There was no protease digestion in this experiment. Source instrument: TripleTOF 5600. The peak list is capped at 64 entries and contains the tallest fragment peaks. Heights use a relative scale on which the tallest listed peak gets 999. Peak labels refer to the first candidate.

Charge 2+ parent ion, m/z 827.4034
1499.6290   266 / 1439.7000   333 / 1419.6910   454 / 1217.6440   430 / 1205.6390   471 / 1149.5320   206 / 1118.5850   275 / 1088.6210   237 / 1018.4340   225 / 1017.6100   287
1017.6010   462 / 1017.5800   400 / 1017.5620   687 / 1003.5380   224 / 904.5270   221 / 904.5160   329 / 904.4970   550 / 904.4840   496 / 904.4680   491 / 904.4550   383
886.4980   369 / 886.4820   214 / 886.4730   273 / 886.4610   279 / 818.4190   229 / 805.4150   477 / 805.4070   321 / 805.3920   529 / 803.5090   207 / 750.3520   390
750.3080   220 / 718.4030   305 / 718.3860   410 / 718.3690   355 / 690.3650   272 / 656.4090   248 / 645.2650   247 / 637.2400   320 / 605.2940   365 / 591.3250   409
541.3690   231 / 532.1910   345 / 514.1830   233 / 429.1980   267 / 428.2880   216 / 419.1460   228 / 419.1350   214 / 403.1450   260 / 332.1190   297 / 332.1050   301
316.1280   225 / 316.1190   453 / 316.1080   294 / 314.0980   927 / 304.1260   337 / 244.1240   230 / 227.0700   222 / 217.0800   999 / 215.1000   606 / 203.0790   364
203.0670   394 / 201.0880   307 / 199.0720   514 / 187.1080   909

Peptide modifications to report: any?
The answer is no.

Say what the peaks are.
| m/z | ion |
|---|---|
| 637.2400 | y6 |
| 750.3080 | y7 |
| 1439.7000 | y13 |
| 215.1000 | b2 |
| 605.2940 | b5 |
| 718.3690 | b6 |
| 805.4070 | b7 |
| 904.4840 | b8 |
| 1017.5620 | b9 |
| 1088.6210 | b10 |
| 1217.6440 | b11 |
| 1419.6910 | b13 |
| 217.0800 | y2-H2O |
| 304.1260 | y3-H2O |
| 419.1460 | y4-H2O |
| 886.4610 | b8-H2O |
| 187.1080 | a2 |
| 818.4190 | precursor-H2O^2 |
| 314.0980 | int. EDS-H2O |
| 316.1190 | int. AED |
| 332.1050 | int. EDS |
| 403.1450 | int. AEDS |
| 428.2880 | int. KLSV |
| 429.1980 | int. IAED |

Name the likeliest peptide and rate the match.
1. DVFDKLSVIAEDSES, probability 99%

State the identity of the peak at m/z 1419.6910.
The peak at m/z 1419.6910 comes from b13, that is, the first 13 residues (DVFDKLSVIAEDS), charge 1+.

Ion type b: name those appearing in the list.
b2, b5, b6, b7, b8, b9, b10, b11 and b13.

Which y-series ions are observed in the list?
y6, y7 and y13.

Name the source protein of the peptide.
Interleukin-10 receptor subunit beta (IL10RB, Q08334), residues 290 to 304.